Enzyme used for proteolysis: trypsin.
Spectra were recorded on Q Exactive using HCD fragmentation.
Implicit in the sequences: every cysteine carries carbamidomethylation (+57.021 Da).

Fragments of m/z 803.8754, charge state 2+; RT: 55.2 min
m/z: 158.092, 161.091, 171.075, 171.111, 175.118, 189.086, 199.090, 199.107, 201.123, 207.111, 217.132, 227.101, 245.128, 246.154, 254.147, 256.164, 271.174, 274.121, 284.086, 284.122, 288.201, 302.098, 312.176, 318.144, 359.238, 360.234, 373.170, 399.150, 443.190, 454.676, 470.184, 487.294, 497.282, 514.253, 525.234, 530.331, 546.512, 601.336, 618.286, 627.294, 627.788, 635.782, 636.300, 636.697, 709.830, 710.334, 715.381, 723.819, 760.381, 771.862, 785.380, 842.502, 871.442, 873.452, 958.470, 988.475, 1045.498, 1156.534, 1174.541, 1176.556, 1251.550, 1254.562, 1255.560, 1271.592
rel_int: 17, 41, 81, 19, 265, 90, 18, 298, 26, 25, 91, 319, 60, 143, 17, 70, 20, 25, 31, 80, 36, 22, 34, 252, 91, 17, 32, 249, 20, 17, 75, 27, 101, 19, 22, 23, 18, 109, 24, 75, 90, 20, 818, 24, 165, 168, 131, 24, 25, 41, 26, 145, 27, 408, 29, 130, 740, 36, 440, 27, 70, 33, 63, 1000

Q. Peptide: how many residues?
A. It contains 15 residues.

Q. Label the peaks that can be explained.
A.
y1 175.12
y2 246.15
y3 359.24
y4 487.29
y5 601.34
y6 715.38
y8 873.45
y9 988.48
y10 1045.50
y11 1174.54
y12 1271.59
y12^2+ 636.30
y13^2+ 709.83
b2 189.09
y1-17 158.09
y7-17 785.38
y10-18^2+ 514.25
y11-18 1156.53
y12-17 1254.56
y12-18^2+ 627.29
y12-17^2+ 627.79
b2-18 171.08
b3-18 318.14
a2 161.09
internal PE-28 199.11
internal FP-28 217.13
internal PE 227.10
internal FP 245.13
internal EGD-18 284.09
internal PEG 284.12
internal EGD 302.10
internal PEGD 399.15
internal PEGDA 470.18
y13^2+ isotope 710.33

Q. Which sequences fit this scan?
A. TSFPEGDASNNQLAR
Certainty: 0.99